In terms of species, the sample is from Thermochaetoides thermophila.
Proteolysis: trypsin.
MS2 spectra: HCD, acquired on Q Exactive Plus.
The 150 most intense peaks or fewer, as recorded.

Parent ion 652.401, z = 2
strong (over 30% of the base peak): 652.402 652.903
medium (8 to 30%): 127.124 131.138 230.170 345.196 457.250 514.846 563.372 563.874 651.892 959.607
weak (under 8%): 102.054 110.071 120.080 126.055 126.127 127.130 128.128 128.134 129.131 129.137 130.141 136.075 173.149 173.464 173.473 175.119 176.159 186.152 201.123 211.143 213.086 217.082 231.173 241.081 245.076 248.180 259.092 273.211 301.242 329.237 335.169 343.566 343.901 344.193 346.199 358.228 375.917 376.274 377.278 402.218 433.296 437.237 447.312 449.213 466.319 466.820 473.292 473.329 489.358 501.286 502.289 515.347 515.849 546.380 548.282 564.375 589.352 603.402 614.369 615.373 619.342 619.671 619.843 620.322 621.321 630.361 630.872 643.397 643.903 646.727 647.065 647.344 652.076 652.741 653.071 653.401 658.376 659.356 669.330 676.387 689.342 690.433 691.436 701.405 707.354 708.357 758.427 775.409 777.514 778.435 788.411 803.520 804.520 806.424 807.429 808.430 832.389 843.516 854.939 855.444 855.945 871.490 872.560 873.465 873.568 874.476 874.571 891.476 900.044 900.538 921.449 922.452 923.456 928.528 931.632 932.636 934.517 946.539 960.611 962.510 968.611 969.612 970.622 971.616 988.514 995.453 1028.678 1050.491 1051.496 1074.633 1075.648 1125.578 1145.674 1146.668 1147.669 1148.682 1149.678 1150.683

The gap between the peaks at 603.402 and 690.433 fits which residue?
Peak-to-peak difference 87.031; matches serine (S), residue mass 87.032.

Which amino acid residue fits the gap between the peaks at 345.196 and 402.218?
Measured gap 57.022 versus residue mass 57.021: a match to glycine (G).

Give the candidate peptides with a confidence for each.
(tmt)-N(deam)GVISGIGK(tmt)
Est. probability: 99%

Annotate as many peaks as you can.
652.402 = precursor(2+), 652.903 = precursor(2+) 13C, 345.196 = b1, 959.607 = y8, 230.170 = intact tag, 131.138 = reporter ion, 127.124 = reporter ion, 129.137 = reporter ion, 128.128 = reporter ion, 127.130 = reporter ion, 130.141 = reporter ion, 128.134 = reporter ion, 129.131 = reporter ion, 126.127 = reporter ion, 960.611 = y8 13C, 376.274 = y1, 690.433 = y5, 433.296 = y2, 803.520 = y6, 603.402 = y4, 653.401 = precursor(2+) 13C2, 501.286 = b3, 614.369 = b4, 643.397 = precursor-H2O(2+), 473.292 = a3, 346.199 = b1 13C, 643.903 = precursor-H2O(2+) 13C, 701.405 = b5, 691.436 = y5 13C, 546.380 = y3, 758.427 = b6, 377.278 = y1 13C, 231.173 = intact tag 13C, 900.538 = a8, 402.218 = b2, 928.528 = b8, 502.289 = b3 13C, 615.373 = b4 13C, 804.520 = y6 13C

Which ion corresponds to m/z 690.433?
The ion observed at m/z 690.433 is y5. It represents the last 5 residues (SGIGK), charge 1+.

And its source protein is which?
Urease (CTHT_0060560, G0SF25, Chaetomium thermophilum), residues 362 to 370.

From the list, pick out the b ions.
b1, b2, b3, b4, b5, b6 and b8.